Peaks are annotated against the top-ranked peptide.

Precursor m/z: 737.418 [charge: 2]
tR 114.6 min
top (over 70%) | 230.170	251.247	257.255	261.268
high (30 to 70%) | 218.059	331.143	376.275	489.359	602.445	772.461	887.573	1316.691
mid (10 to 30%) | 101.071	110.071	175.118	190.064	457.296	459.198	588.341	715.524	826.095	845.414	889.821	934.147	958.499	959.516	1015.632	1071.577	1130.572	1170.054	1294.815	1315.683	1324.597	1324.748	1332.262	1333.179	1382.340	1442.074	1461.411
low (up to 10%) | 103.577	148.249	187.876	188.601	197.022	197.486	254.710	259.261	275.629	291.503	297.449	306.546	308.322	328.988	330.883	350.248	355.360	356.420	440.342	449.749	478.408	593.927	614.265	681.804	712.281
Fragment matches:
- 376.275: y1 +K[TMT6plex]
- 489.359: y2 +L
- 602.445: y3 +I
- 715.524: y4 +I
- 887.573: y6 +GD
- 1015.632: y7 +Q
- 218.059: b2 +C[Carbamidomethyl]G
- 331.143: b3 +L
- 459.198: b4 +Q
- 190.064: a2
- 101.071: imm Q
- 230.170: cleaved tag
Best match: C[Carbamidomethyl]GLQQGDIILK[TMT6plex] (confidence 99%)
Mods: carbamidomethylation on C1 and a TMT 6/10/11-plex tag on K11
Calculated mass: 1472.8224 Da
Intensity explained: 32%
Bonds covered: 8 of 10
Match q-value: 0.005

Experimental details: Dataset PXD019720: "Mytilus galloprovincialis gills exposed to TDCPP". Material from Mytilus galloprovincialis was analysed. Sample details: run type: fraction series; material: gills; mixed conditions: control, solvent control (acetone) and TDCPP 10 µg/L at 7 and 28 days; extract: high pH reversed-phase peptide fraction; fraction: fraction 3. For digestion, trypsin was used. Spectra from LTQ Orbitrap Elite.